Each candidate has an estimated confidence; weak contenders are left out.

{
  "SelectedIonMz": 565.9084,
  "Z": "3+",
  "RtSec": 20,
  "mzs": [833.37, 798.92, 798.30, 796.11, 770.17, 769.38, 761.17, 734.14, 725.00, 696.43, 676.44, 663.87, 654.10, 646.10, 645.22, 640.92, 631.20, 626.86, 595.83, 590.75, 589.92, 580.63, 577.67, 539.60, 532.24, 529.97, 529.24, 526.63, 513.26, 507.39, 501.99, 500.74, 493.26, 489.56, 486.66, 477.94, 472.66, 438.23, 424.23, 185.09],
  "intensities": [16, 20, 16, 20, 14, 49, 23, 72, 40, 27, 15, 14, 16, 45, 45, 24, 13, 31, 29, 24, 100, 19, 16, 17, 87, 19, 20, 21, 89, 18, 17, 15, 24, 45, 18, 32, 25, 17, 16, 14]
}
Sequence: TGAC[Carbamidomethyl]QGC[Carbamidomethyl]QHHTEGPR
Conf.: 99%
Modified residues: carbamidomethylation on C4 and carbamidomethylation on C7
Share of listed intensity explained: 45%
Bonds covered: 7 of 14
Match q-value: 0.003
From protein: Basement membrane-specific heparan sulfate proteoglycan core protein (HSPG2, P98160)
Residues: 1172-1186
Protein's organism: Homo sapiens
Measured neutral mass: 1694.703 Da
Peptide ends: one end was not made by the enzyme
Order not fixed by the main ion series: G6-Q8, H10-R15
Peak labels:
  489.56 y12^3
  500.74 b9^2
  513.26 y13^3
  532.24 y14^3
  589.92 y10^2
  654.10 y11^2
  696.43 y6
  734.14 y12^2
  769.38 y13^2
  798.30 y14^2
  833.37 y7

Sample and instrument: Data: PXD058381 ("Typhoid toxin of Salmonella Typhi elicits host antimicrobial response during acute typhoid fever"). The sample was taken from Homo sapiens. Conditions of this sample: material: blood plasma, immunodepleted of 14 abundant proteins. The peptides result from digestion with trypsin. The spectra come from LTQ Orbitrap Elite, and fragmentation was by CID. Fragment tolerance: 0.5 m/z.